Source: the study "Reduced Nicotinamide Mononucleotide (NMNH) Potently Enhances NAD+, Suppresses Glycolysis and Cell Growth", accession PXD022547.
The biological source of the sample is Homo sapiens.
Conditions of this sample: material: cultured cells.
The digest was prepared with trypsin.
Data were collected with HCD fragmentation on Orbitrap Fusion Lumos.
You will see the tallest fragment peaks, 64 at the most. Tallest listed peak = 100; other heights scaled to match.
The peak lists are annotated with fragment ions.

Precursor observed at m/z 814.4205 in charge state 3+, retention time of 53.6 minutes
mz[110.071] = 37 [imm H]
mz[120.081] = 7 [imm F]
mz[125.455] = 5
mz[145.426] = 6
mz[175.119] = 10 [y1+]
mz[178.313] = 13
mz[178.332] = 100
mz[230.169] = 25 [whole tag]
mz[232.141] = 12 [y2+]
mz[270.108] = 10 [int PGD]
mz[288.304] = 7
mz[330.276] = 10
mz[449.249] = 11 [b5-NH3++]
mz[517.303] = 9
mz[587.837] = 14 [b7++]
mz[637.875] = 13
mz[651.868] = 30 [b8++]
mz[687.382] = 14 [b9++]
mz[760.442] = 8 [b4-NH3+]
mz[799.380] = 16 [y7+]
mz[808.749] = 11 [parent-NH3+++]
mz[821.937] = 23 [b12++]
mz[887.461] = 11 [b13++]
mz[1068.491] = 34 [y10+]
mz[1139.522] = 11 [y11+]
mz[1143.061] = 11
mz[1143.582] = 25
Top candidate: [TMT6plex]-FFRPHFLQAPGDMVAHEGR
Confidence: 90%
Lower-ranked matches: none
PTMs: a TMT 6/10/11-plex tag on the N-terminus
Elemental formula: C109[13C]4H166N31[15N]O27S
Calculated mass: 2440.2425 Da
Intensity explained: 59%
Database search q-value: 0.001
Protein: Myopalladin (MYPN, Q86TC9)
Observed mass: 2440.240 Da